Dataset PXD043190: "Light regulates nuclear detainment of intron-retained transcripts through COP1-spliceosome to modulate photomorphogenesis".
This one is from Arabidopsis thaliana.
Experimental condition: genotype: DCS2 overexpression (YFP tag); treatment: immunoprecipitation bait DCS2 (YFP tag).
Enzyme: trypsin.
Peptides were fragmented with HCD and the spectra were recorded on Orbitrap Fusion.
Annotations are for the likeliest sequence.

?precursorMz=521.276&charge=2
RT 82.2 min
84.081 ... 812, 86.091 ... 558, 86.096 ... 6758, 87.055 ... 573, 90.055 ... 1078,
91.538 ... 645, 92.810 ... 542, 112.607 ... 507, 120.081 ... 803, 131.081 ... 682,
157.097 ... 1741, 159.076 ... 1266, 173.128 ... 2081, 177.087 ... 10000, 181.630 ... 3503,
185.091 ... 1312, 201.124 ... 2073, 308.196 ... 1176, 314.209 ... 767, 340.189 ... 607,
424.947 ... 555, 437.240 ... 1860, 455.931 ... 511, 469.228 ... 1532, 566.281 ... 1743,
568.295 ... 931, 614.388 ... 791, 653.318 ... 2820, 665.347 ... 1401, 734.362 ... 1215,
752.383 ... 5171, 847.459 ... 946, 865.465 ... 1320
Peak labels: 90.06 y1, 177.09 y2, 185.09 b2, 653.32 b6, 752.38 b7, 865.47 b8, 159.08 y2-H2O, 847.46 b8-H2O, 157.10 a2, 173.13 internal IS-CO, 201.12 internal IS, 308.20 internal PPI, 340.19 internal PIE, 437.24 internal PPIE, 469.23 internal PIEE, 566.28 internal PPIEE, 568.30 internal PIEEV, 665.35 internal PPIEEV, 86.10 imm. L/I
Interpretation: SPPIEEVISA
Confidence: very high, 99%
Formula: C46H76N10O17; Calculated mass: 1040.5390 Da; Bonds covered: 5 of 9; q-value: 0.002; Species: Arabidopsis thaliana; Measured neutral mass: 1040.537 Da; Stretches of unproven order: S1-P2, P3-E6